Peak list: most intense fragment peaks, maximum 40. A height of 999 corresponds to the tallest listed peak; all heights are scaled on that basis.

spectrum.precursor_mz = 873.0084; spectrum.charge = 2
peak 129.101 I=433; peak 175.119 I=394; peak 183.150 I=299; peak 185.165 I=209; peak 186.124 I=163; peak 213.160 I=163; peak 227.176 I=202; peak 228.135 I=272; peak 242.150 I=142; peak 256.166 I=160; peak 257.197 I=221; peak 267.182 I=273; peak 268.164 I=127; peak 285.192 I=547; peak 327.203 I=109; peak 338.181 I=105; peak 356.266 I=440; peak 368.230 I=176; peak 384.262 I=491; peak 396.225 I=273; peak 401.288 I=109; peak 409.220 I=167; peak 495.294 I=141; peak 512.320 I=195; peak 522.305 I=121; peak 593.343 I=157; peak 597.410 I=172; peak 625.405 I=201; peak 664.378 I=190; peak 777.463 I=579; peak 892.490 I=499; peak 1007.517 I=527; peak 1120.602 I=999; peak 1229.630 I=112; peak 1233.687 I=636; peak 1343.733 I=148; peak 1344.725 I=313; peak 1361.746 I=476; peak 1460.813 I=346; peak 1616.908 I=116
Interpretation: KGVVQILDDLAALAYR (confidence 99%)
PTMs: none | Molecular formula: C79H133N21O23 | Monoisotopic mass: 1743.9883 Da | Precursor mass error: +8.0 ppm | Backbone bonds with an ion: 15 of 15 | Organism: Nitrospira moscoviensis | Order not fixed by the main ion series: none
Explained peaks:
175.119,y1 +R
338.181,y2 +Y
409.220,y3 +A
522.305,y4 +L
593.343,y5 +A
664.378,y6 +A
777.463,y7 +L
892.490,y8 +D
1007.517,y9 +D
1120.602,y10 +L
1233.687,y11 +I
1361.746,y12 +Q
1460.813,y13 +V
1616.908,y15 +GV
186.124,b2 +KG
285.192,b3 +V
384.262,b4 +V
512.320,b5 +Q
625.405,b6 +I
1343.733,y12-18
1344.725,y12-17
267.182,b3-18
268.164,b3-17
495.294,b5-17
257.197,a3
356.266,a4
597.410,a6
227.176,int IL
228.135,int VQ
242.150,int QI
256.166,int GVV
327.203,int VVQ

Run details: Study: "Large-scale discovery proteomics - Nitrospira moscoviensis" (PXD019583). Sample species: Nitrospira moscoviensis. Enzyme: trypsin. Spectra from Q Exactive.